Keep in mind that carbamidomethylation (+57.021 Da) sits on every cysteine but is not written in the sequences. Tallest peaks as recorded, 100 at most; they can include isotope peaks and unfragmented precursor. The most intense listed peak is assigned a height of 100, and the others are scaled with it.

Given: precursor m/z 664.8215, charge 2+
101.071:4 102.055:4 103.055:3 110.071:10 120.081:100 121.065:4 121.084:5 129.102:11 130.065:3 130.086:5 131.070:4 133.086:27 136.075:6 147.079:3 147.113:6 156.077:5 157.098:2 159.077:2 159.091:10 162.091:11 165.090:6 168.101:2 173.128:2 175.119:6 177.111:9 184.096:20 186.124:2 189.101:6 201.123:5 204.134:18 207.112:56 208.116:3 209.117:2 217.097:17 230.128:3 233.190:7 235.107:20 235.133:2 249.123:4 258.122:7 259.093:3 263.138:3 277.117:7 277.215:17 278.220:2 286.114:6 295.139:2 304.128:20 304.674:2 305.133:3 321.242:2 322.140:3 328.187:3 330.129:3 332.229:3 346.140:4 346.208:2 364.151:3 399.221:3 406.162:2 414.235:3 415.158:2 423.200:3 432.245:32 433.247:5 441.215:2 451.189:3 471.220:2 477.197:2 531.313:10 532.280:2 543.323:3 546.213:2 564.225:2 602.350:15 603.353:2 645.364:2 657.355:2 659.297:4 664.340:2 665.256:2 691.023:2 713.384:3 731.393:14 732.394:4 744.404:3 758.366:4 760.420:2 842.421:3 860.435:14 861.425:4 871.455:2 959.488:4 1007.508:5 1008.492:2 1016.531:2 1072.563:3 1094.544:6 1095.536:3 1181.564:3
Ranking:
1. FSSFEEAVK(succ)GK, probability 99%
PTMs: succinylation on K9; Theoretical neutral mass: 1327.6296 Da; Precursor mass error: -0.9 ppm; Share of listed intensity explained: 61%; Cleavages seen: 10 of 10; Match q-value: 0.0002; Observed mass: 1327.628 Da; Order not shown by the fragments: none
Marked peaks: imm F at 120.081; a2+ at 207.112; y3+ at 432.245; b2+ at 235.107; b3-H2O+ at 304.128; y2+ at 204.134; b2-H2O+ at 217.097; y5+ at 602.350; y6+ at 731.393; y7+ at 860.435; y1-H2O+ at 129.102; y4+ at 531.313; internal FE at 277.117; y1+ at 147.113; y9+ at 1094.544; y8+ at 1007.508; y1-NH3+ at 130.086; imm F 13C at 121.084; y3+ 13C at 433.247; internal FE-CO at 249.123; imm E at 102.055; internal SFE-H2O at 346.140; y6+ 13C at 732.394; y10+ at 1181.564; y3-H2O+ at 414.235; internal AVK(succ) at 399.221; a2+ 13C at 208.116; b3-H2O+ 13C at 305.133; internal EE at 259.093; internal EEA at 330.129; y7-H2O+ at 842.421; internal VK(succ) at 328.187; y6-H2O+ at 713.384; internal SFE at 364.151; b3+ at 322.140; internal FEE at 406.162; y5+ 13C at 603.353; y2-H2O+ at 186.124; internal FEEA at 477.197

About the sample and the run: Species sampled: Mus musculus. Experimental condition: strain: C57BL/6; material: brain tissue; treatment: sham (saline injection); time: 3 days after surgery; extract: succinyllysine-enriched peptides. Proteins were digested with trypsin. The measurements used Q Exactive HF as the mass spectrometer and HCD for fragmentation.